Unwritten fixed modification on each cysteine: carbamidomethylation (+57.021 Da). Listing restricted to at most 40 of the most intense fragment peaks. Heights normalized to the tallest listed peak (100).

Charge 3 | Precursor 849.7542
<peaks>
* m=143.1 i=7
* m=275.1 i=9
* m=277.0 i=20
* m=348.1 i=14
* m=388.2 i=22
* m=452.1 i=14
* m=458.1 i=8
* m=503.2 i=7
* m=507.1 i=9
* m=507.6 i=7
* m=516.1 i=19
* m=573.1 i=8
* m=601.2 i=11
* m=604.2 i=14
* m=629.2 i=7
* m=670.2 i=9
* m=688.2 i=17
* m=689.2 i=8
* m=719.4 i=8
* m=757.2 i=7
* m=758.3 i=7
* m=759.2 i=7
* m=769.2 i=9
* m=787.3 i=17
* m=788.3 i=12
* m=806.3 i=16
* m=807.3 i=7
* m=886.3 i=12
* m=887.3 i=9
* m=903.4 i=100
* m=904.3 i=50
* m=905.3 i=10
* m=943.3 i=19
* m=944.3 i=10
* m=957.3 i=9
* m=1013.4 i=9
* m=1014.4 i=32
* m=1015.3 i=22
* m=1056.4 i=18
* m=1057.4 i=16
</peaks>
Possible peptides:
1) VDGETGEVVGIFEAIQPSDTDLGAK | secure
Explained intensity: 64%; Measured neutral mass: 2546.241 Da
What each peak is:
<peaks>
* m=143.1 i=7 n/a
* m=275.1 i=9 y3
* m=277.0 i=20 n/a
* m=348.1 i=14 n/a
* m=388.2 i=22 y4
* m=452.1 i=14 y9++
* m=458.1 i=8 n/a
* m=503.2 i=7 y5
* m=507.1 i=9 n/a
* m=507.6 i=7 n/a
* m=516.1 i=19 y10++
* m=573.1 i=8 n/a
* m=601.2 i=11 n/a
* m=604.2 i=14 y6
* m=629.2 i=7 n/a
* m=670.2 i=9 b7-H2O
* m=688.2 i=17 b7
* m=689.2 i=8 b7 iso1
* m=719.4 i=8 y7
* m=757.2 i=7 n/a
* m=758.3 i=7 n/a
* m=759.2 i=7 n/a
* m=769.2 i=9 b8-H2O
* m=787.3 i=17 b8
* m=788.3 i=12 n/a
* m=806.3 i=16 y8
* m=807.3 i=7 y8 iso1
* m=886.3 i=12 b9
* m=887.3 i=9 n/a
* m=903.4 i=100 y9
* m=904.3 i=50 y9 iso1
* m=905.3 i=10 n/a
* m=943.3 i=19 b10
* m=944.3 i=10 b10 iso1
* m=957.3 i=9 n/a
* m=1013.4 i=9 y10-H2O
* m=1014.4 i=32 n/a
* m=1015.3 i=22 n/a
* m=1056.4 i=18 b11
* m=1057.4 i=16 n/a
</peaks>

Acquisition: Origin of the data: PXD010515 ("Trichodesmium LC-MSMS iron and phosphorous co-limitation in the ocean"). Sample organism: Trichodesmium erythraeum IMS101. Conditions of this sample: strain: IMS101. The protease used was trypsin. Spectra from Orbitrap Fusion. Fragments were measured at unit resolution, so match them within 0.5 m/z.